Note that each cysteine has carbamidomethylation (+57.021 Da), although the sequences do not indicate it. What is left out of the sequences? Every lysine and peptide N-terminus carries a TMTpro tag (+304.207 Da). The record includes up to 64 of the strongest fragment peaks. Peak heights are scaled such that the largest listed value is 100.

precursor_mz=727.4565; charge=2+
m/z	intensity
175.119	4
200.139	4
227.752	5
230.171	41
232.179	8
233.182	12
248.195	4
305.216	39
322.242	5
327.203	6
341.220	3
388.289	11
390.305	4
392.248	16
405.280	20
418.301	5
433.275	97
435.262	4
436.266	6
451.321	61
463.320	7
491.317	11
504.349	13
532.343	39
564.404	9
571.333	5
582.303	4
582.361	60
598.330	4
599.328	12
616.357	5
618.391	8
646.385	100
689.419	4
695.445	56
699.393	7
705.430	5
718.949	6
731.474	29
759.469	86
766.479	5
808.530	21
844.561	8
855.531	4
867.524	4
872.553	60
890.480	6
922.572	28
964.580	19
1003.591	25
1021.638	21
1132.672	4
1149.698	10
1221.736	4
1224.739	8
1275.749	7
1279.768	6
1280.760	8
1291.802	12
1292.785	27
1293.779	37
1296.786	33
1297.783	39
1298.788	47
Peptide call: QVNILMK, probability 0.99
Mods: only the fixed ones; Precursor mass error: +0.1 ppm; Matched intensity: 62%; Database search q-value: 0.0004; Source protein: Exocyst complex component 1 (EXOC1, Q9NV70); Residues: 213-219; Neutral mass: 1452.898 Da; Stretches of unproven order: none
Fragment matches: cleaved tag (305.22) | int. VNI (327.20) | int. NIL (341.22) | a1 (405.28) | b1 (433.28) | y1 (451.32) | a2 (504.35) | b2 (532.34) | y2 (582.36) | a3 (618.39) | b3 (646.39) | y3 (695.45) | precursor-NH3 2+ (718.95) | a4 (731.47) | b4 (759.47) | y4 (808.53) | a5 (844.56) | b5-NH3 (855.53) | b5 (872.55) | y5 (922.57) | b6 (1003.59) | y6 (1021.64)

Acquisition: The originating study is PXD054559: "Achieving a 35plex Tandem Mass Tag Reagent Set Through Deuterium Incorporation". Sample source (organism): Homo sapiens. The sample: material: cells. Protease for the digest: trypsin. Precursor fragmentation: HCD.